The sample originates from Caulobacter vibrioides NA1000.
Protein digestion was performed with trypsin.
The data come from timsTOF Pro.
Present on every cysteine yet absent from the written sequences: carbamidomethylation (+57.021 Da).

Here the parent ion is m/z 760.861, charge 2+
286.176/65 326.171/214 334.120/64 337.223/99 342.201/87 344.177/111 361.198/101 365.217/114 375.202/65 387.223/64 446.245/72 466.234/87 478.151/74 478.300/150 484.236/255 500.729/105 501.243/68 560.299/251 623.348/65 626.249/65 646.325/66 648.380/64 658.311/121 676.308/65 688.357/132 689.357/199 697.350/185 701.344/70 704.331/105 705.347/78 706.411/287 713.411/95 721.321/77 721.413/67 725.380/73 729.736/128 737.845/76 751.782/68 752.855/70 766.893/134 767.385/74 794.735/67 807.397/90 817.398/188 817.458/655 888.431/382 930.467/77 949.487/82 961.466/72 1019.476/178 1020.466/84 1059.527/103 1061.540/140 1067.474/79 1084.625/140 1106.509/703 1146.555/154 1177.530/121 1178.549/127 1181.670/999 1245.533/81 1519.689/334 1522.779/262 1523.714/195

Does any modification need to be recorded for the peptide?
None to report.

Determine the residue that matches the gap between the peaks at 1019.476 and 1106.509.
The separation is 87.033, consistent with serine (S) at residue mass 87.032.

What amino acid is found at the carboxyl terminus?
Arginine, i.e. R.

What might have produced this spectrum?
#1 ETLASMAEQAQWR 99%

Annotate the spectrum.
internal TLA at 286.176; b(3)-18 at 326.171; b(3) at 344.177; y(2) at 361.198; b(5)-18 at 484.236; y(8)-18^2 at 501.243; y(4) at 560.299; y(5) at 688.357; b(7) at 704.331; y(6) at 817.398; y(7) at 888.431; y(8) at 1019.476; y(9) at 1106.509; y(10) at 1177.530

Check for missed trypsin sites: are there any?
None were missed.

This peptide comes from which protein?
Cysteine desulfurase (CCNA_01941, A0A0H3CAQ6), residues 253 to 265.

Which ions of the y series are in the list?
y2, y4, y5, y6, y7, y8, y9 and y10.